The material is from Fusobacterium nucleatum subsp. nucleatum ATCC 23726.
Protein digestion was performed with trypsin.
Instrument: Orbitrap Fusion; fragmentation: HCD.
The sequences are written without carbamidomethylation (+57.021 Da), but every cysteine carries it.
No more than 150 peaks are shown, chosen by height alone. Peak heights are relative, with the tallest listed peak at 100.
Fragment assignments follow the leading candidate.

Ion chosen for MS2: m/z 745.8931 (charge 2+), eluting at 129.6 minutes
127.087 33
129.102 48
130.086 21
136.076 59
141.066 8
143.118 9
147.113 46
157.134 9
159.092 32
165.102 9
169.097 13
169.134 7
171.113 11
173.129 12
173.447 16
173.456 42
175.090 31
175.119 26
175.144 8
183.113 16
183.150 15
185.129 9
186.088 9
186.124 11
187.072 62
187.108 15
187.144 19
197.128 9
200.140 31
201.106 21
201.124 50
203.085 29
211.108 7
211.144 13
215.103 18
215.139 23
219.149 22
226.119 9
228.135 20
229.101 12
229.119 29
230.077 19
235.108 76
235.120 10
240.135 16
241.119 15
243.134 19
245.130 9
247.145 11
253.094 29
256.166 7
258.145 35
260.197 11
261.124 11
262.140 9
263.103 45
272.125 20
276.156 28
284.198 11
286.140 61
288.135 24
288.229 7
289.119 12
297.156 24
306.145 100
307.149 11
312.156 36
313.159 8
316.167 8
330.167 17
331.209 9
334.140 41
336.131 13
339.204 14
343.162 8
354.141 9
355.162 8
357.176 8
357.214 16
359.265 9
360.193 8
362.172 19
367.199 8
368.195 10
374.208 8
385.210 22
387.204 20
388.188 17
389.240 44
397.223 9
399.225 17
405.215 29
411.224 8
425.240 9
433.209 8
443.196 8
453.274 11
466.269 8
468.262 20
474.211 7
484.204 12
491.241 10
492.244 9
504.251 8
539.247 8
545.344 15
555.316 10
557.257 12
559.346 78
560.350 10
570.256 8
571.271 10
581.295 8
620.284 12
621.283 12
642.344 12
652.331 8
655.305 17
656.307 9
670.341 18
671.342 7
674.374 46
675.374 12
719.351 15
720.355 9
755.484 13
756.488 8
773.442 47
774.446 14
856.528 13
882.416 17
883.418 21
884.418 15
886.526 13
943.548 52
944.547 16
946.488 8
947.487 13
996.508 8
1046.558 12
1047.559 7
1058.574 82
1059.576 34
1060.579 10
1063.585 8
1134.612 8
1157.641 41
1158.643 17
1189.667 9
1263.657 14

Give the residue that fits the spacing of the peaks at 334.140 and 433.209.
The step is 99.069; valine (V) has residue mass 99.068 and matches it.

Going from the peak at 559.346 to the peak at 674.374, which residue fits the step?
The match is aspartate (D): gap 115.028, residue mass 115.027.

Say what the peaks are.
- a3, 306.15
- y10, 1058.57
- y5, 559.35
- b2, 187.07
- internal-DGL, 286.14
- y9, 943.55
- y1-H2O, 129.10
- y7, 773.44
- y6, 674.37
- y1, 147.11
- y3, 389.24
- y11, 1157.64
- b3, 334.14
- y2-H2O, 258.15
- y10 iso1, 1059.58
- a4, 405.22
- y2, 276.16
- internal-VDGL, 385.21
- y1-NH3, 130.09
- internal-VDG, 272.13
- internal-N[Deamidated]FV, 362.17
- internal-DGLL, 399.23
- y11 iso1, 1158.64
- y9 iso1, 944.55
- y7 iso1, 774.45
- y8, 886.53
- y6 iso1, 675.37
- internal-GLL, 284.20
- a3 iso1, 307.15
- y5 iso1, 560.35
- y10 iso2, 1060.58
- b4, 433.21

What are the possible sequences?
AN[Deamidated]FVDGLVDGLLEK
Confidence: secure, 98%
Alternatives: -

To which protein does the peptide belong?
MORN repeat protein (HMPREF0397_0397, D5RB12), residues 53 to 66.

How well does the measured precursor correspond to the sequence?
The mass error is +3.5 ppm, as the calculated m/z is 745.8905.

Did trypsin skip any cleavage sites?
No missed cleavages.